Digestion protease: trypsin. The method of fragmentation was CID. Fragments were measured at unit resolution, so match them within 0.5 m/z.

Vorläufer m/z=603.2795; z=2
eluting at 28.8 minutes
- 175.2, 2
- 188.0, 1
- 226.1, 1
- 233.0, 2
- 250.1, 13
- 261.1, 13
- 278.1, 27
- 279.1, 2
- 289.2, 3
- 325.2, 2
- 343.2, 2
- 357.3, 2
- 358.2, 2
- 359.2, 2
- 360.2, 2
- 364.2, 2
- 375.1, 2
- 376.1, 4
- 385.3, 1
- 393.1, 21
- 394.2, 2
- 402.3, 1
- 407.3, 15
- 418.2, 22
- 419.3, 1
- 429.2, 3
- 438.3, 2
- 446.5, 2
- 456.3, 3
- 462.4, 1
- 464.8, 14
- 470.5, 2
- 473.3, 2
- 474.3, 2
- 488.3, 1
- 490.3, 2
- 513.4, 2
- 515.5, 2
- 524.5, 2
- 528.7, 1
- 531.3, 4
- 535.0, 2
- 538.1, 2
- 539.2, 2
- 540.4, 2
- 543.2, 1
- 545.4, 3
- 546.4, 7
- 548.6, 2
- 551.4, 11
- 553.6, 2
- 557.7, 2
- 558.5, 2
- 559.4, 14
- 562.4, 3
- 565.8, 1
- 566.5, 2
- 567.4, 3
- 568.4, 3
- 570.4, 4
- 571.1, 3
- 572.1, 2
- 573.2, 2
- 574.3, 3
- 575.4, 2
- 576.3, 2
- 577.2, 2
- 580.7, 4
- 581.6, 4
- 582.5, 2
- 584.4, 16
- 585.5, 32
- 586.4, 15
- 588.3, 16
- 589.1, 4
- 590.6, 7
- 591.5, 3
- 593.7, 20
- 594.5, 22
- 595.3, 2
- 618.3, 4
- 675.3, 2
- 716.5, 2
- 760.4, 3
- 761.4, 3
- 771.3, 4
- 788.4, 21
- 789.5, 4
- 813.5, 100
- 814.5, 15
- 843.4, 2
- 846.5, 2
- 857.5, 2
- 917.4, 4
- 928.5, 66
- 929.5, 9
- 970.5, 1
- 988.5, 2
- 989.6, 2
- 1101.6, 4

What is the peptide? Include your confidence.
* NYDPQGIENR (confident, 99%)

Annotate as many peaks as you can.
{"250.1": "a2+", "261.1": "b2-NH3+", "278.1": "b2+", "289.2": "y2+", "375.1": "b3-H2O+", "376.1": "b3-NH3+", "393.1": "b3+", "394.2": "b3+ isotope", "407.3": "y7++", "418.2": "y3+", "419.3": "y3+ isotope", "464.8": "y8++", "531.3": "y4+", "546.4": "y9++", "570.4": "y5-H2O+", "588.3": "y5+", "589.1": "y5+ isotope", "594.5": "p-H2O++", "618.3": "b5+", "760.4": "a7+", "771.3": "b7-NH3+", "788.4": "b7+", "789.5": "b7+ isotope", "813.5": "y7+", "814.5": "y7+ isotope", "917.4": "b8+", "928.5": "y8+", "929.5": "y8+ isotope"}

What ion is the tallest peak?
m/z 813.5 is due to y7+, that is, the last 7 residues (PQGIENR), charge 1+.

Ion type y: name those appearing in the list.
y2, y3, y4, y5, y7, y8 and y9.

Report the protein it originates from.
Valine--tRNA ligase (valS, A0A1M5ZU27, Butyrivibrio fibrisolvens), residues 8 to 17.

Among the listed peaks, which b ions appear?
b2, b3, b5, b7 and b8.